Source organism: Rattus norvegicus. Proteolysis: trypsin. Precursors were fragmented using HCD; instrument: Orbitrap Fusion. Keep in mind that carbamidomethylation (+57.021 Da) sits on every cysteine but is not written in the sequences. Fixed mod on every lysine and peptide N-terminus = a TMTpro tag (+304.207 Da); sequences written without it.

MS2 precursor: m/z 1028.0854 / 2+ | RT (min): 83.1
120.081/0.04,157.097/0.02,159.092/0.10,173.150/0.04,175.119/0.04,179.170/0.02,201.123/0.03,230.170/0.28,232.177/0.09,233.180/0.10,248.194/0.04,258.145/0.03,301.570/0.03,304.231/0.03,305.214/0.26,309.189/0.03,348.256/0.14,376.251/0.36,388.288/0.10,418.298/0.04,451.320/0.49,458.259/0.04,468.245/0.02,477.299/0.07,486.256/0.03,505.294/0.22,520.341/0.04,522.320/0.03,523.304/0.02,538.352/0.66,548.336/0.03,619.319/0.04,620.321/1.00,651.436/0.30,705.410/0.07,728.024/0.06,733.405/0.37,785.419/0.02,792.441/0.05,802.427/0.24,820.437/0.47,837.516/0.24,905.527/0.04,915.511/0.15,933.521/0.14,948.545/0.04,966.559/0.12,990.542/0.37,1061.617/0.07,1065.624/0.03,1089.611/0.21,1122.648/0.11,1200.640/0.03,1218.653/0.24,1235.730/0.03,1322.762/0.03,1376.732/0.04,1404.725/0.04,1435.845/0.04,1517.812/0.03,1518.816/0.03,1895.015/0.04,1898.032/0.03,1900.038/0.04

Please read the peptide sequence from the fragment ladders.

At charge 2+, a precursor m/z of 1028.0854 gives a neutral mass of 2054.156 Da.

y-ion series, C-terminus onward, starting at 19.018 (water plus a proton):
y1 451.320: +432.302 = K(+304.21)
y2 538.352: +87.032 = S
y3 651.436: +113.084 = L/I
y4 837.516: +186.080 = W
y5 966.559: +129.043 = E
y6 1065.624: +99.065 = V
y7 1122.648: +57.024 = G
y8 1235.730: +113.082 = L/I
y9 1322.762: +87.032 = S
y10 1435.845: +113.083 = L/I
Step from the final y ion to the whole peptide (MH+): 619.32 = a mass that would fit E + W, after taking off the terminal +304.21

b series from the N-terminal end, starting value H+ (1.007):
b1 376.251: +375.244 = A with the terminal +304.21
b2 505.294: +129.043 = E
b3 620.321: +115.027 = D
b4 733.405: +113.084 = L/I
b5 820.437: +87.032 = S
b6 933.521: +113.084 = L/I
b7 990.542: +57.021 = G
b8 1089.611: +99.069 = V
b9 1218.653: +129.042 = E
b10 1404.725: +186.072 = W
b11 1517.812: +113.087 = L/I
From the final b ion to the full peptide (MH+, water subtracted): 519.34 = a mass that would fit K(+304.21) + S

AEDLSLGVEWLSK is the matched peptide, and its calculated mass is 2054.155 Da. The ladders do not distinguish L from I.

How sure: secure, 99%
Assigned peaks:
* 157.097 = internal-GV
* 159.092 = immonium W
* 201.123 = internal-LS
* 258.145 = internal-SLG
* 305.214 = whole tag
* 348.256 = a1
* 376.251 = b1
* 451.320 = y1
* 477.299 = a2
* 505.294 = b2
* 520.341 = y2-H2O
* 538.352 = y2
* 620.321 = b3
* 651.436 = y3
* 705.410 = a4
* 733.405 = b4
* 792.441 = a5
* 802.427 = b5-H2O
* 820.437 = b5
* 837.516 = y4
* 905.527 = a6
* 915.511 = b6-H2O
* 933.521 = b6
* 948.545 = y5-H2O
* 966.559 = y5
* 990.542 = b7
* 1061.617 = a8
* 1065.624 = y6
* 1089.611 = b8
* 1122.648 = y7
* 1200.640 = b9-H2O
* 1218.653 = b9
* 1235.730 = y8
* 1322.762 = y9
* 1376.732 = a10
* 1404.725 = b10
* 1435.845 = y10
* 1517.812 = b11
* 1518.816 = b11 iso1